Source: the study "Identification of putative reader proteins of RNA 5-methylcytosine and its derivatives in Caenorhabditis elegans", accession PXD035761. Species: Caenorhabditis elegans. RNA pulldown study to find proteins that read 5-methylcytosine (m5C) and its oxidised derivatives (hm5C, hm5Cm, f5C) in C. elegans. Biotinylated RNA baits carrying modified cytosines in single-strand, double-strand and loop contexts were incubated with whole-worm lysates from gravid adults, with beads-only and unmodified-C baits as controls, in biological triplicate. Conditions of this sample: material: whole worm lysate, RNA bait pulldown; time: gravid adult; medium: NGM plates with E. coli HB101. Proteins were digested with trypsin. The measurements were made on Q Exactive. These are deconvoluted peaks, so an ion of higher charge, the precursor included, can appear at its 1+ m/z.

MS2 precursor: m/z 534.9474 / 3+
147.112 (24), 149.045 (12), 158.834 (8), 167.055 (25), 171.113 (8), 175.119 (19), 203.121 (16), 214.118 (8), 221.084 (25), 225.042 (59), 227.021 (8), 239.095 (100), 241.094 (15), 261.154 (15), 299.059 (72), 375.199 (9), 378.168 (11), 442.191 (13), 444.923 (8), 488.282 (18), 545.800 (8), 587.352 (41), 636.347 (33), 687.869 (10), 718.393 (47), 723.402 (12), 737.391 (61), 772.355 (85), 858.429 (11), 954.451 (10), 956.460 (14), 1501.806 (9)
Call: TQEREQIMVLNNK
Estimated confidence: confident, 99%
Mods: none
Elemental formula: C66H115N21O23S
Monoisotopic mass: 1601.8195 Da
Mass error: +0.5 ppm
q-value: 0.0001
Stretches of unproven order: Q2-Q6
Interpreted peaks:
147.112,y1
261.154,y2
375.199,y3
488.282,y4
587.352,y5
718.393,y6
1501.806,y12
772.355,b6
378.168,b6-NH3 2+